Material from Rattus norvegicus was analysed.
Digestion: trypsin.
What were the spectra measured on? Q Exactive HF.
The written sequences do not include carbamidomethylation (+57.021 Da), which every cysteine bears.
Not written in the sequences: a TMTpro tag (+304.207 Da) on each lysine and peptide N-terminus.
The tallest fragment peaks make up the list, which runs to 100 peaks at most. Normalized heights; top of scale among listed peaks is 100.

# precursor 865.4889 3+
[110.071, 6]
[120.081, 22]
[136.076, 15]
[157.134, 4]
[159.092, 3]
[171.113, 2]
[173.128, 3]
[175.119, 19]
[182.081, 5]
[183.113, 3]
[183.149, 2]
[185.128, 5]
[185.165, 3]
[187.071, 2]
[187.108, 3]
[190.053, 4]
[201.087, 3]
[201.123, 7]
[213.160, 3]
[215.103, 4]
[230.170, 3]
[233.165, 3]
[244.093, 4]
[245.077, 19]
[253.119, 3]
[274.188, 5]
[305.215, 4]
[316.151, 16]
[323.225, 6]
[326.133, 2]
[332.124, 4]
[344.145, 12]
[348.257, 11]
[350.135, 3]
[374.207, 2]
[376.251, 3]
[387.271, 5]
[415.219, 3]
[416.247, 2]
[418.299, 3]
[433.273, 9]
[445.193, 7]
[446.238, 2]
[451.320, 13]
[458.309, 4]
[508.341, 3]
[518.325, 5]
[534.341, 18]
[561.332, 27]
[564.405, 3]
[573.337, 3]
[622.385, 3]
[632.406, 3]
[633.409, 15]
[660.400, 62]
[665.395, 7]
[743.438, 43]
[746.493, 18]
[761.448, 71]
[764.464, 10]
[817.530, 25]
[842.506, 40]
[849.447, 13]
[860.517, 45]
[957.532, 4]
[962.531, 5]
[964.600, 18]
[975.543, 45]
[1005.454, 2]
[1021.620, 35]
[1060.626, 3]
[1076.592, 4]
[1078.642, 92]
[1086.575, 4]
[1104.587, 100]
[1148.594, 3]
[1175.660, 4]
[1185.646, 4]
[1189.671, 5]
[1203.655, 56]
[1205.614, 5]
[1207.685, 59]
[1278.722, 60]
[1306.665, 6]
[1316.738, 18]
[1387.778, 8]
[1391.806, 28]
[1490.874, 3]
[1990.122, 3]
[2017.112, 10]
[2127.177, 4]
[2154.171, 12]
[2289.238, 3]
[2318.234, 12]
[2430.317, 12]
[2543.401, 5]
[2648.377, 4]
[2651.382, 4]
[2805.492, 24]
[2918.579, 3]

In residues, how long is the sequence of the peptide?
Length: 21 residues.

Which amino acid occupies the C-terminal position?
R = arginine.

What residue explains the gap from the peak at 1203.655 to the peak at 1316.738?
Gap 113.083: leucine or isoleucine (L/I), residue mass 113.084.

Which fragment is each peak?
175.119 y1 +R
274.188 y2 +V
387.271 y3 +L
534.341 y4 +F
633.409 y5 +V
746.493 y6 +L
817.530 y7 +A
964.600 y8 +F
1021.620 y9 +G
1078.642 y10 +G
1207.685 y11 +E
1278.722 y12 +A
1391.806 y13 +L
1490.874 y14 +V
433.273 b1 +Q
561.332 b2 +Q
660.400 b3 +V
761.448 b4 +T
860.517 b5 +V
975.543 b6 +D
1104.587 b7 +E
1203.655 b8 +V
1316.738 b9 +L
1387.778 b10 +A
1189.671 y11-18
2017.112 y19-17
743.438 b4-18
842.506 b5-18
957.532 b6-18
1086.575 b7-18
1185.646 b8-18
632.406 a3
1076.592 a7
1175.660 a8
157.134 LA-28 internal
173.128 VT-28 internal
183.113 VT-18 internal
185.128 LA internal
185.165 VL-28 internal
187.071 EG internal
187.108 VD-28 internal
201.087 AE internal
201.123 VT internal
213.160 VL internal
215.103 VD internal
244.093 EGG internal
245.077 DE internal
316.151 TVD internal
326.133 VDE-18 internal
344.145 VDE internal
415.219 VTVD internal
445.193 TVDE internal
120.081 imm(F)
305.215 tag ion

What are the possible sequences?
1. QQVTVDEVLAEGGFALVFLVR, 99%

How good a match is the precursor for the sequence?
Calculated m/z 865.4886 implies an error of +0.3 ppm.